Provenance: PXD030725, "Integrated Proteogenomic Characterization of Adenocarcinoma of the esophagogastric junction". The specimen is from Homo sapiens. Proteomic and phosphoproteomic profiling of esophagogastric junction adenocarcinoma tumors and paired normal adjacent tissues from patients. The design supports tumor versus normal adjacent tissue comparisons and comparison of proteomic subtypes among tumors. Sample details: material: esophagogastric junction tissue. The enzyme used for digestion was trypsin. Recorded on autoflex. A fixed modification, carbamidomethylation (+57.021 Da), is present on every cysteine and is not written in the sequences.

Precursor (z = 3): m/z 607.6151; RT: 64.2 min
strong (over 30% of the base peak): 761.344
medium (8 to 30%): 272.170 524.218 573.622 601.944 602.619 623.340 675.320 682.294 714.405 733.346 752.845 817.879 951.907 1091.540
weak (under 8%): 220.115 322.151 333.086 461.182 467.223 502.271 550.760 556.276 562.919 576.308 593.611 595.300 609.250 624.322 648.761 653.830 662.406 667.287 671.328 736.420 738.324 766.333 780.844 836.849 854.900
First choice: WIGDCVGCHLDFTLK, probability 0.90
Elemental formula: C81H121N21O23S2 | Bond coverage: 6 of 14 | Order taken from the database: G3-D4, V6-H9, D11-K15
Peaks accounted for:
m/z 623.340: y5
m/z 736.420: y6
m/z 595.300: y10²⁺
m/z 675.320: y11²⁺
m/z 761.344: y13²⁺
m/z 817.879: y14²⁺
m/z 752.845: y13-NH3²⁺
m/z 601.944: prec-NH3³⁺
m/z 333.086: internal-GDC